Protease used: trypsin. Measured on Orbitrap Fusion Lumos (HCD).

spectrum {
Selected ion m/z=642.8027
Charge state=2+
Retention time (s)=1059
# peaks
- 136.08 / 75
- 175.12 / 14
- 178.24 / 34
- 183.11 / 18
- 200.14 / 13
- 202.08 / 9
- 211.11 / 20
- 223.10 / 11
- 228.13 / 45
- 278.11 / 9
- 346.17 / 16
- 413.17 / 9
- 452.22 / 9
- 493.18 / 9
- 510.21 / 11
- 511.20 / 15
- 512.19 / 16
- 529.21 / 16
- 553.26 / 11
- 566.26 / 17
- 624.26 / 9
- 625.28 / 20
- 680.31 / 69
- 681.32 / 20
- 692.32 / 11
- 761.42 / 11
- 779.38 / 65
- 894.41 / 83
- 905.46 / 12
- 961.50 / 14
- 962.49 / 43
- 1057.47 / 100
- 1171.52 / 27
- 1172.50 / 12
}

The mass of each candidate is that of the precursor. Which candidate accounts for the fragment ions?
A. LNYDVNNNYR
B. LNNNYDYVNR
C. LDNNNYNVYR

Chosen: A (LNYDVNNNYR).

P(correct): 99%
Fragment annotation: {"y8+": 1057.47, "y7+": 894.41, "immonium Y": 136.08, "y5+": 680.31, "y6+": 779.38, "b2+": 228.13, "y9+": 1171.52, "b2-NH3+": 211.11, "y4+": 566.26, "y1+": 175.12, "a2+": 200.14, "internal NY": 278.11, "y3+": 452.22}